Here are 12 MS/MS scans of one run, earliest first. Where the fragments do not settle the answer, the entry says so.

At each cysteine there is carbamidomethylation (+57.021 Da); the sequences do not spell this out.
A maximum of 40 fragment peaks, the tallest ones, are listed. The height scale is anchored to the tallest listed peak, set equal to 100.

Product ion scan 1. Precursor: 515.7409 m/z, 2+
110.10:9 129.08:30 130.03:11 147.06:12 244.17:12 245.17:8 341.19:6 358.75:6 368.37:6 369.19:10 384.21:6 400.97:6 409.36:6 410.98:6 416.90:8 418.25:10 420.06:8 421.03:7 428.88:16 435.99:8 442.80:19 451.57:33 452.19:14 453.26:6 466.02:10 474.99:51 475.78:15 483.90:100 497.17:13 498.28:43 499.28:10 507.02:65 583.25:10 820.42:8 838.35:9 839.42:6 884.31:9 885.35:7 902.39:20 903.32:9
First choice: KGM[Oxidation]DNQGHK (confident)
Chemical formula: C40H67N15O15S; Cleavages seen: 4 of 8; Precursor neutral mass: 1029.467 Da
Peak assignments: prec-H2O^2+ 507.02 | y(8)^2+ 451.57 | y(1)-H2O 129.08 | y(8) 902.39 | b(8)^2+ or y(8)-H2O^2+ 442.80 | y(1) 147.06 | y(5) 583.25 | y(8) iso1 903.32 | b(8) 884.31 | immonium H 110.10 | y(3) 341.19

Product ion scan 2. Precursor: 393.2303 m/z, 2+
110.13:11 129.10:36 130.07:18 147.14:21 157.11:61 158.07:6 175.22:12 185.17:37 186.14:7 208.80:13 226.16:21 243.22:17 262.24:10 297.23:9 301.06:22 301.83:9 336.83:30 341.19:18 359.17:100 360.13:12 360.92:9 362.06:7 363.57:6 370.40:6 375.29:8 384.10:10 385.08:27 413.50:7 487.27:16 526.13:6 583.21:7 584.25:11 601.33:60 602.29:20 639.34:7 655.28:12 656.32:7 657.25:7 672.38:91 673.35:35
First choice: LANKPDK (confident)
Chemical formula: C34H60N10O11; Cleavages seen: 6 of 6; Precursor neutral mass: 784.446 Da
Peak assignments: y(3) 359.17 | y(6) 672.38 | a(2) 157.11 | y(5) 601.33 | b(2) 185.17 | y(1)-H2O 129.10 | y(6) iso1 673.35 | y(6)^2+ 336.83 | y(1) 147.14 | y(5) iso1 602.29 | y(3)-H2O 341.19 | y(4) 487.27 | y(3) iso1 360.13 | y(2) 262.24 | prec-H2O^2+ 384.10 | b(6) 639.34 | y(5)-H2O 583.21

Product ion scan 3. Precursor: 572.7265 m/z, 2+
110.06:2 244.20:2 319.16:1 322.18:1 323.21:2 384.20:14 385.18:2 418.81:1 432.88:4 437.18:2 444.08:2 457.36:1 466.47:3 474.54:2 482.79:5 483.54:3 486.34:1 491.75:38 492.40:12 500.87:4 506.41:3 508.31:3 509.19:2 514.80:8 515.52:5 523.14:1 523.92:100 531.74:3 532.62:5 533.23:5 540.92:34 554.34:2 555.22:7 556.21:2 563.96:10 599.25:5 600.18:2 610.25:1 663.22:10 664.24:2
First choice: YSGESPM[Oxidation]DDK (leaning)
Precursor neutral mass: 1143.438 Da
Peak assignments: y(4) or b(5) 523.92 | prec-H2O^2+ 563.96 | b(4) 437.18

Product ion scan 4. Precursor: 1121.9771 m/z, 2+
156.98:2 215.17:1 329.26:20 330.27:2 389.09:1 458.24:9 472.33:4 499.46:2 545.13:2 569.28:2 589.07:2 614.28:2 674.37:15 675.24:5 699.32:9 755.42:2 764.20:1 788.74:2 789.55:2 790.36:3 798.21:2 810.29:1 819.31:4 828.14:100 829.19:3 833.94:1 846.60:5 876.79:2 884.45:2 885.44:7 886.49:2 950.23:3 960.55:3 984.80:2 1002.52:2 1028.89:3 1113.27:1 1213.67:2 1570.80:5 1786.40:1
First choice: GESAEDKEHEEGRDSEEGPR (confident)
Chemical formula: C87H135N29O41; Cleavages seen: 9 of 19; Precursor neutral mass: 2241.940 Da
Peak assignments: y(14)^2+ 828.14 | y(3) 329.26 | y(6) 674.37 | b(7)-H2O 699.32 | y(4) 458.24 | y(15)^2+ 885.44 | y(6) iso1 675.24 | b(8) 846.60 | y(18)^2+ 1028.89 | y(16)^2+ 950.23 | y(5)-H2O 569.28 | b(6) 589.07 | y(9) 1002.52

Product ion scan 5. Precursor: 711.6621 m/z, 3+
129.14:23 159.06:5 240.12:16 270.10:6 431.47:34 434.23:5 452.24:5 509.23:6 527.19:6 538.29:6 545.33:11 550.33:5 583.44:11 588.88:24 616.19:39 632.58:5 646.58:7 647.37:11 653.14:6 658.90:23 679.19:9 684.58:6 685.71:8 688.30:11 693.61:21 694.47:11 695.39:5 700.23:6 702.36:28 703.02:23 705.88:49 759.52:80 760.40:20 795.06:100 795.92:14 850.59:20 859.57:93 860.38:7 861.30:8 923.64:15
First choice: ASEKEAPEDTVDAGEEGSRR (fairly confident)
Chemical formula: C84H137N27O38; Cleavages seen: 10 of 19; Precursor neutral mass: 2131.964 Da
Peak assignments: y(15)^2+ 795.06 | y(16)^2+ 859.57 | y(14)^2+ 759.52 | prec-H2O^3+ 705.88 | b(6) 616.19 | y(12)^3+ or y(8)^2+ 431.47 | y(11)^2+ 588.88 | y(18)^3+ 658.90 | y(17)^2+ 923.64 | b(5) 545.33 | y(19)^3+ 688.30 | y(8) 861.30 | y(12)^2+ 646.58 | b(5)-H2O 527.19 | b(3)-H2O 270.10 | y(10)^2+ 538.29 | b(2) 159.06

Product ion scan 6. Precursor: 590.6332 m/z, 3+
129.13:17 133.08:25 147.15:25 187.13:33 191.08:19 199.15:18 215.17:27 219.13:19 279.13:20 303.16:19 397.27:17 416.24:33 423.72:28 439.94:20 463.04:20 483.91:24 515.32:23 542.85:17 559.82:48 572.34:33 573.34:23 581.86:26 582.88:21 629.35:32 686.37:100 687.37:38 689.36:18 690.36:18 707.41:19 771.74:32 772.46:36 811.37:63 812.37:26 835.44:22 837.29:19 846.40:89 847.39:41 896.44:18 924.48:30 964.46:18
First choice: GRPAGGNGSGLCGGGVLGAR (fairly confident)
Chemical formula: C70H120N28O24S; Cleavages seen: 8 of 19; Precursor neutral mass: 1768.878 Da
Peak assignments: y(8) 686.37 | y(9) 846.40 | b(10) 811.37 | y(9) iso1 847.39 | y(8) iso1 687.37 | y(4) 416.24 | y(6) 572.34 | y(7) 629.35 | b(11) 924.48 | y(9)^2+ 423.72 | b(10) iso1 812.37 | y(5) 515.32 | b(11)^2+ 463.04 | y(3) 303.16 | b(10)-H2O^2+ 397.27 | b(12)^2+ 542.85

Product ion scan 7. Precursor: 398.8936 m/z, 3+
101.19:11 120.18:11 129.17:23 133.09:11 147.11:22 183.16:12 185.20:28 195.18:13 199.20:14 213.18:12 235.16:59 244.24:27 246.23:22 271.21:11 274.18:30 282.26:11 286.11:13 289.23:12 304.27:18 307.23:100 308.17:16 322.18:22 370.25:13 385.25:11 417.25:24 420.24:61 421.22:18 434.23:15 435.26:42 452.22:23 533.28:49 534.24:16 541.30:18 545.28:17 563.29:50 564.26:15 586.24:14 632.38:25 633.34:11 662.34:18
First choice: HPSLQVLICK (confident)
Chemical formula: C53H91N15O14S; Cleavages seen: 8 of 9; Precursor neutral mass: 1193.659 Da
Peak assignments: y(2) 307.23 | y(3) 420.24 | b(2) 235.16 | b(5) 563.29 | y(4) 533.28 | b(4) 435.26 | y(5) 632.38 | b(4)-H2O 417.25 | b(3) 322.18 | y(1) 147.11 | b(6) 662.34 | y(3) iso1 421.22 | b(5)-H2O 545.28 | y(4) iso1 534.24 | b(5) iso1 564.26 | y(5) iso1 633.34 | b(5)^2+ 282.26

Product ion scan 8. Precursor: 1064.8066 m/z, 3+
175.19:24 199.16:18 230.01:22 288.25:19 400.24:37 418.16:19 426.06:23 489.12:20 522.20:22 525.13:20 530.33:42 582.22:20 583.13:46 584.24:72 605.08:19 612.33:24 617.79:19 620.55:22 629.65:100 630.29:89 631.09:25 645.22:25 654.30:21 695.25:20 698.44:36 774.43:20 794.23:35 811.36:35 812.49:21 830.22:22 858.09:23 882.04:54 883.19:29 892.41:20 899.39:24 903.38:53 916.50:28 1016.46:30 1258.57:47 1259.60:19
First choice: DNSTASASLASNGTSGGQEAGAPEEEEDELLR (fairly confident)
Chemical formula: C126H202N38O59; Cleavages seen: 12 of 31; Precursor neutral mass: 3191.398 Da
Peak assignments: y(7) 903.38 | y(10) 1258.57 | y(4) 530.33 | b(23)^2+ 1016.46 | y(5) 645.22 | y(1) 175.19 | y(15)^2+ 858.09 | b(2) 230.01 | y(6) 774.43 | b(5) 489.12 | b(4) 418.16 | y(2) 288.25 | y(10) iso1 1259.60

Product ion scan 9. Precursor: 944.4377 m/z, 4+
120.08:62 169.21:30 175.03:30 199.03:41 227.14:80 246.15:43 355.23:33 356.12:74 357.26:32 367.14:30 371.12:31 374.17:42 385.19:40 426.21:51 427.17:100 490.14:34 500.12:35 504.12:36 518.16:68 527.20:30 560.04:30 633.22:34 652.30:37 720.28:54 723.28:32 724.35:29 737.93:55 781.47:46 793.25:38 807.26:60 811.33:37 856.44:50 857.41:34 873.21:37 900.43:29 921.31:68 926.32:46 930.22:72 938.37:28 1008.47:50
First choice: GSPEFPAQETPTTFPEEAPTVSPAVAQSNSSEEEAR (fairly confident)
Chemical formula: C161H244N42O63; Cleavages seen: 13 of 35; Precursor neutral mass: 3773.722 Da
Peak assignments: y(18)^2+ 930.22 | b(5) 518.16 | y(8) 921.31 | immonium F 120.08 | y(7) 807.26 | y(14)^2+ 737.93 | y(6) 720.28 | y(9) 1008.47 | y(15)^2+ 781.47 | y(2) 246.15 | y(4) 504.12 | b(5)-H2O 500.12 | y(5) 633.22 | b(4) 371.12 | y(1) 175.03

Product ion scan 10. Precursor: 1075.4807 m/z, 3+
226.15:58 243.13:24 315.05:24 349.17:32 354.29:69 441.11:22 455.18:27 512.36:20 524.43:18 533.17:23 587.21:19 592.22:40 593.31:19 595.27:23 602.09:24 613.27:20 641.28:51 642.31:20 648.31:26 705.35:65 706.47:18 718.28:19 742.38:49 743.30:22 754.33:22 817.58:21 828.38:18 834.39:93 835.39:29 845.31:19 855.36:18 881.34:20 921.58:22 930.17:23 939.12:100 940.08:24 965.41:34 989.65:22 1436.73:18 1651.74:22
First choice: SMANEANSEEAITPQQSAELASMELNESSR (fairly confident)
Chemical formula: C128H210N38O55S2; Cleavages seen: 11 of 29; Precursor neutral mass: 3223.420 Da
Peak assignments: y(17)^2+ 939.12 | y(7) 834.39 | y(6) 705.35 | y(5) 592.22 | y(8) 965.41 | y(3) 349.17 | y(7) iso1 835.39 | y(17)-H2O^2+ or b(18)^2+ 930.17 | b(5) 533.17 | y(18)^2+ 989.65 | y(15) 1651.74 | b(18)-H2O^2+ 921.58 | y(15)-H2O^2+ 817.58 | y(16)-H2O^2+ 881.34 | y(5) iso1 593.31 | b(7) 718.28 | b(6)-NH3 587.21 | y(6) iso1 706.47 | y(13) 1436.73

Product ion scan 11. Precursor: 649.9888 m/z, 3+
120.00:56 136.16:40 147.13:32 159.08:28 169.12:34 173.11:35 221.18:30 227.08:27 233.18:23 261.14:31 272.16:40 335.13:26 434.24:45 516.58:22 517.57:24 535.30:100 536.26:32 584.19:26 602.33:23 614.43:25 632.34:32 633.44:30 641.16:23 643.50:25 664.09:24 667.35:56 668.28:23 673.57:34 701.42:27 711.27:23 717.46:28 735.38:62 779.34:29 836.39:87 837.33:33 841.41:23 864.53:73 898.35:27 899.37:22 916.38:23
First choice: NGYSLM[Oxidation]FSPVTSLTTASR (fairly confident)
Chemical formula: C84H134N22O29S; Cleavages seen: 6 of 17; Precursor neutral mass: 1946.945 Da
Peak assignments: y(5) 535.30 | y(8) 836.39 | y(7) 735.38 | immonium F 120.00 | y(4) 434.24 | immonium Y 136.16 | y(8) iso1 837.33 | y(5) iso1 536.26 | y(7)-H2O 717.46 | b(8)-H2O 898.35 | b(3) 335.13 | b(8) 916.38

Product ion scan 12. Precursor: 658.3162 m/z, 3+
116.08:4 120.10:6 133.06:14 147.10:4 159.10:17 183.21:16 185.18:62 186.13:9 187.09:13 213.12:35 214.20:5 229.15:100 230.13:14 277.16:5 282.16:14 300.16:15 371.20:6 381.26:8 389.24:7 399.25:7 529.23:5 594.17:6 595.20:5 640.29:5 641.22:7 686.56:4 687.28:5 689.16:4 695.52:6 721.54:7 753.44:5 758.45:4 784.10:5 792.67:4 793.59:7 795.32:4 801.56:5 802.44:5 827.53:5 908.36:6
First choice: IVSVGDDQEIHIYDCPI (fairly confident)
Chemical formula: C86H133N21O30S; Cleavages seen: 5 of 16; Precursor neutral mass: 1971.927 Da
Peak assignments: y(2) 229.15 | a(2) 185.18 | b(2) 213.12 | b(3) 300.16 | b(3)-H2O 282.16 | b(4)-H2O 381.26 | b(4) 399.25 | y(3) 389.24

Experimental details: For digestion, trypsin was used. The method of fragmentation was HCD. Fragment m/z values are accurate only to about 0.5.